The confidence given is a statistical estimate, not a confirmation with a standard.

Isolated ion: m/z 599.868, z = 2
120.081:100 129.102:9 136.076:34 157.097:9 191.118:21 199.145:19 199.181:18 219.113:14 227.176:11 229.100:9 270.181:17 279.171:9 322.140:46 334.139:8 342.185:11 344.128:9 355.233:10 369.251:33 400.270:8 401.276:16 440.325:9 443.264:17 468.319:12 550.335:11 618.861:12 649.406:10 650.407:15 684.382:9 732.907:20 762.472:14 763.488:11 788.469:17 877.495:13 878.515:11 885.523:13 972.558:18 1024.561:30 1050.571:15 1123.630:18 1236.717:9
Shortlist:
1. LISPPLLFNGK	90%
Modified residues: none
Theoretical neutral mass: 1197.7121 Da
Backbone bonds with an ion: 3 of 10
Taxon: Methanococcus maripaludis
Observed mass: 1197.721 Da
Order not fixed by the main ion series: P5-K11
Peak assignments:
* 120.081 = imm(F)
* 199.181 = a2
* 972.558 = y9
* 443.264 = y8++
* 788.469 = y7
* 885.523 = y8
* 227.176 = b2
* 129.102 = y1-H2O

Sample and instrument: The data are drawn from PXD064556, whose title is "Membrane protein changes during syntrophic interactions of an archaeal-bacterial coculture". Species listed for the study: Nitratidesulfovibrio vulgaris str. Hildenborough and Methanococcus maripaludis S2. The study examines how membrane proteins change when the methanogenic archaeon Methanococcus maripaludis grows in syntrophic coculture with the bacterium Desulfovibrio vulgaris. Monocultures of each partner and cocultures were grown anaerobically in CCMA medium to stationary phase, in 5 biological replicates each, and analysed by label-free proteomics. Experimental condition: treatment: monoculture; material: whole cells; medium: CCMA medium, anaerobic, 37 °C; time: stationary phase. The protease here was trypsin. MS/MS on Orbitrap Exploris 480, fragmentation by HCD.